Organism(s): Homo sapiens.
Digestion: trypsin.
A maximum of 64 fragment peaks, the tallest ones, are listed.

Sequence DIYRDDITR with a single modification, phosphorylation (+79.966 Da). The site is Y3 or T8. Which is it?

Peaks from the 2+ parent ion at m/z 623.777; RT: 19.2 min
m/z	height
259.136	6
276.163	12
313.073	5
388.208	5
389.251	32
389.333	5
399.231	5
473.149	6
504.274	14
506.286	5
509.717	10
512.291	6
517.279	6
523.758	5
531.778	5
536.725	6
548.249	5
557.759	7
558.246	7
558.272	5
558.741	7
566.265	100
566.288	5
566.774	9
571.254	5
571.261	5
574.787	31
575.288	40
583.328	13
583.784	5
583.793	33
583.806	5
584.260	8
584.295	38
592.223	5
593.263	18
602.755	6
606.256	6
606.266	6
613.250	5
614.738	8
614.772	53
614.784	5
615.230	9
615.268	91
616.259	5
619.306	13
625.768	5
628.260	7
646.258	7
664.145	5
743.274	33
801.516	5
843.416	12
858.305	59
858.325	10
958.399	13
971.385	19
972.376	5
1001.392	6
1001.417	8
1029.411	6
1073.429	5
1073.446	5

Localization to Y3 is in line with y3 at 389.251, b5 at 743.274 and b6 at 858.305; localization to T8 is not. The answer is Y3, corresponding to DIY(ph)RDDITR.

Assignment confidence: 99%
What each peak is: {"276.163": "y2", "389.251": "y3", "504.274": "y4", "619.306": "y5", "388.208": "y6++", "509.717": "y7++", "566.265": "y8++", "628.260": "b4", "743.274": "b5", "858.305": "b6", "971.385": "b7", "536.725": "b8++", "259.136": "y2-NH3", "1001.417": "y7-NH3", "557.759": "y8-NH3++", "574.787": "parent-H3PO4++", "614.772": "parent-H2O++", "615.268": "parent-NH3++", "575.288": "parent-H3PO4++ isotope"}